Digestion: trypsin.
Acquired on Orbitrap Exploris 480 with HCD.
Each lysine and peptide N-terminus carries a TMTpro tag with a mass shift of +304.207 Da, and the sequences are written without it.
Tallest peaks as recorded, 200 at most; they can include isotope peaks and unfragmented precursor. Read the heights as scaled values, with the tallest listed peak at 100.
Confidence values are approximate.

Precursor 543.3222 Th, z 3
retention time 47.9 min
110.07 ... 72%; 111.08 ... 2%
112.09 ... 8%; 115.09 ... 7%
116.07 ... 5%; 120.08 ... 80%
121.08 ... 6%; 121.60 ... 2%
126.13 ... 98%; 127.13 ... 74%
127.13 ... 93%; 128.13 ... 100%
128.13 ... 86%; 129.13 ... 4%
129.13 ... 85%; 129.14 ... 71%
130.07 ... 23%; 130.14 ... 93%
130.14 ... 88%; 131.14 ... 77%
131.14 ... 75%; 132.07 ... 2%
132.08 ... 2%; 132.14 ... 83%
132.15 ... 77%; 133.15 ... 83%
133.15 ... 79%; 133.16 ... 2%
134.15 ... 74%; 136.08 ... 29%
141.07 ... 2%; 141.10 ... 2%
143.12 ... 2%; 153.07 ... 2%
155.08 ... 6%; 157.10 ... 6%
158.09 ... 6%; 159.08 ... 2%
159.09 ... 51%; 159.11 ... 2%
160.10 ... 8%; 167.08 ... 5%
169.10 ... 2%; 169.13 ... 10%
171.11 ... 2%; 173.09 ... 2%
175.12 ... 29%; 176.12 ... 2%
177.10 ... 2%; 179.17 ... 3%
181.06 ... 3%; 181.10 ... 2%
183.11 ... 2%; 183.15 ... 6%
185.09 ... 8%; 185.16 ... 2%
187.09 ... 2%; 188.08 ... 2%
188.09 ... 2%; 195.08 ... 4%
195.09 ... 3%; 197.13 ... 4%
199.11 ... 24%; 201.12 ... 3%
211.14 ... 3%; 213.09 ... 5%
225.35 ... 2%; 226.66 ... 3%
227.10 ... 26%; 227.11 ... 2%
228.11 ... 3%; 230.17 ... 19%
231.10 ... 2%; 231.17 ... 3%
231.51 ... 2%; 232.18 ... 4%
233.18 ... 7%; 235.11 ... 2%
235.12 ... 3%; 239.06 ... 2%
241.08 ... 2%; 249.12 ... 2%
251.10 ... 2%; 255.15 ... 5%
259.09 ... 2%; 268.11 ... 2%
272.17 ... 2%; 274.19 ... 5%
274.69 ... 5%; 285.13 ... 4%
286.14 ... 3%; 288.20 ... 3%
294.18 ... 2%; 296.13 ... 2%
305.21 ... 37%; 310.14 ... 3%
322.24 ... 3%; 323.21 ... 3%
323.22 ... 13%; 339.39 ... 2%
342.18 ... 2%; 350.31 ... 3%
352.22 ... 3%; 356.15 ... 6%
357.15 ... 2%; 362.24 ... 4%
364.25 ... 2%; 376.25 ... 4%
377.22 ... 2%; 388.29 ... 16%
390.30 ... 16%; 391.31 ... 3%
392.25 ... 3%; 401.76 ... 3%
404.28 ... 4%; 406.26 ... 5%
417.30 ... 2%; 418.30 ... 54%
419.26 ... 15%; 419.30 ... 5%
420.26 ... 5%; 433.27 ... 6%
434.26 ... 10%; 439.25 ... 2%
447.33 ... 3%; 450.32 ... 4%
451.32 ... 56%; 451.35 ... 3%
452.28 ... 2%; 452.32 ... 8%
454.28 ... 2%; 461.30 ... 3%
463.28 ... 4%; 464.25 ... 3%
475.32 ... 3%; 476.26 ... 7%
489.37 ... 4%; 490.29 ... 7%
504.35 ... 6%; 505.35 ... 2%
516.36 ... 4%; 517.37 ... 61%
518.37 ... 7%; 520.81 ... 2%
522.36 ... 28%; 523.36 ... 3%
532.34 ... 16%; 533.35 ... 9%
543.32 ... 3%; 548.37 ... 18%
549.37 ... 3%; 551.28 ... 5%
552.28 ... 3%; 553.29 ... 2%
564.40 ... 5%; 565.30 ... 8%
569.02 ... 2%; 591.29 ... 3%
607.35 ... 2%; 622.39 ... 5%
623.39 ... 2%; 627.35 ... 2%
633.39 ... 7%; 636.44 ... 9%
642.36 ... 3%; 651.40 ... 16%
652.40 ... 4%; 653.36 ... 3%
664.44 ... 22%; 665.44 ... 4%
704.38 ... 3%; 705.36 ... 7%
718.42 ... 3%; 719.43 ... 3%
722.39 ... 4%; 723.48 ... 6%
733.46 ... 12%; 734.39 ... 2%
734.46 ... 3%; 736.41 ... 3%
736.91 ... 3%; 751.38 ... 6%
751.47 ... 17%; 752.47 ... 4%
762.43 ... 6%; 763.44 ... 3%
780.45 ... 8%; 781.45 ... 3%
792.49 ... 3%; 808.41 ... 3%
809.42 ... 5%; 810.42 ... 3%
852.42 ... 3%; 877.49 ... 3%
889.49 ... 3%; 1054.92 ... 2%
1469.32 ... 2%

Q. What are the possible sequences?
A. {"IVFSPEEAK": "99%"}

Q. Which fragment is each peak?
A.
128.13 tag reporter
126.13 tag reporter
127.13 tag reporter
130.14 tag reporter
130.14 tag reporter
128.13 tag reporter
129.13 tag reporter
133.15 tag reporter
132.14 tag reporter
120.08 immonium F
133.15 tag reporter
131.14 tag reporter
132.15 tag reporter
131.14 tag reporter
127.13 tag reporter
134.15 tag reporter
129.14 tag reporter
517.37 b2
451.32 y1
418.30 b1
305.21 whole tag
522.36 y2
664.44 b3
751.47 b4
390.30 a1
651.40 y3
733.46 b4-H2O
636.44 a3
780.45 y4
452.32 y1 isotope
633.39 y3-H2O
518.37 b2 isotope
356.15 internal PEE
504.35 y2-H2O
121.08 immonium F isotope
762.43 y4-H2O
723.48 a4
419.30 b1 isotope
665.44 b3 isotope
652.40 y3 isotope
752.47 b4 isotope
129.13 tag reporter
489.37 a2
391.31 a1 isotope
734.46 b4-H2O isotope
543.32 precursor 3+
877.49 y5
781.45 y4 isotope
763.44 y4-H2O isotope
523.36 y2 isotope
439.25 y5 2+
505.35 y2-H2O isotope
133.16 tag reporter
357.15 internal PEE isotope